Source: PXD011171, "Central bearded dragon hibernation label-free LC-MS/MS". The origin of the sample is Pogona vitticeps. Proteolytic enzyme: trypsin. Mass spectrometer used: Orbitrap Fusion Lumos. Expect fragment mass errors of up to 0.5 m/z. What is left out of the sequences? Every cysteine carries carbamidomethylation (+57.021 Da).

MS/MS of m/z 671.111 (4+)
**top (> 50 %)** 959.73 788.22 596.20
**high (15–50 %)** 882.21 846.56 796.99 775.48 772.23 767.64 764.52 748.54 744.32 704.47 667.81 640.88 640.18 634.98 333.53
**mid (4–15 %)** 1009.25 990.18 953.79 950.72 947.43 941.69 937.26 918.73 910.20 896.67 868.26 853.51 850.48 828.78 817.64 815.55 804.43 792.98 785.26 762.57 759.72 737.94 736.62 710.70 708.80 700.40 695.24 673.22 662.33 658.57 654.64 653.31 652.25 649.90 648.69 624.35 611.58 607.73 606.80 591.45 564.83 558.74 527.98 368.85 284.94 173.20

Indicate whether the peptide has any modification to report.
The answer is no.

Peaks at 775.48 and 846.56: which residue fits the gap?
With a residue mass of 71.04, alanine (A) matches the gap of 71.08.

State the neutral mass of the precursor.
Mass (neutral) 2680.415 Da, computed as (m/z − 1.00728) × 4.

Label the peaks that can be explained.
y5 591.45, y6 +L 704.47, y7 +A 775.48, y8 +A 846.56, y9 +T 947.43, y17²⁺ 882.21, y19²⁺ +PG 959.73, y20²⁺ +V 1009.25, b6²⁺ 284.94, b8 +PV 764.52, b17²⁺ 817.64, b18²⁺ +T 868.26, b19²⁺ or b10 918.73

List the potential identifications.
SGGRIPPVPGLSRQSSGTTAALEEVSK (confident, 99%)

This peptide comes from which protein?
Reticulon (RTN3, A0ABM5F440), residues 228 to 254.